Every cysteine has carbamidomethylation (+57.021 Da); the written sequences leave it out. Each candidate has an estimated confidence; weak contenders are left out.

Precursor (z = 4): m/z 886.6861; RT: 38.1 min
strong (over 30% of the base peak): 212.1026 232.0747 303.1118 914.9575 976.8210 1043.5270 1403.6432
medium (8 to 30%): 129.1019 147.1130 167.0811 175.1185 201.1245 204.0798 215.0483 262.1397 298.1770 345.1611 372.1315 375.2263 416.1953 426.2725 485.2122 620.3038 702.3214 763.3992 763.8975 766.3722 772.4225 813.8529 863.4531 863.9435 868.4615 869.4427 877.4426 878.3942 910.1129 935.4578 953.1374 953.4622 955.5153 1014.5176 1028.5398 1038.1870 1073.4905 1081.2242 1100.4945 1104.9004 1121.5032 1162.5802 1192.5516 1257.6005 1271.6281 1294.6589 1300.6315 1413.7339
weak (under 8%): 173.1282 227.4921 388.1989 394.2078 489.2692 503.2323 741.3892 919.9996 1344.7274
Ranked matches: {"ACALSIAESCRPGDKVPSIKPNAGEESVMNLDK": "very high, 99%"}
Elemental formula: C147H247N43O52S3; Theoretical neutral mass: 3542.7167 Da; Precursor mass error: -0.4 ppm; Bonds covered: 19 of 32; Species: Bos taurus
Interpreted peaks: y1-H2O (129.1019); y1 (147.1130); internal-LS-CO (173.1282); internal-LS (201.1245); a2 (204.0798); internal-PN (212.1026); b2 (232.0747); y2 (262.1397); internal-PSI (298.1770); b3 (303.1118); internal-CAL (345.1611); y3 (375.2263); a4 (388.1989); b4 (416.1953); internal-PSIK (426.2725); b5-H2O (485.2122); y4 (489.2692); b5 (503.2323); y5 (620.3038); y13^2+ (702.3214); y14^2+ (766.3722); y25^3+ (910.1129); y17^2+ (914.9575); y8 (935.4578); y26^3+ (953.1374); y27^3+ (976.8210); y28^3+ (1014.5176); y19^2+ (1028.5398); y29^3+ (1043.5270); y30^3+ (1081.2242); y31^3+ (1104.9004); y10 (1121.5032); y11 (1192.5516); y13 (1403.6432)

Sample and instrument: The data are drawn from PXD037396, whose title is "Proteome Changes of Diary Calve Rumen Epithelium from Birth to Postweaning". Sample from Bos taurus. Sample details: strain: Holstein; material: rumen epithelium. Enzymatic digestion was performed using trypsin. These are HCD spectra acquired on Q Exactive HF.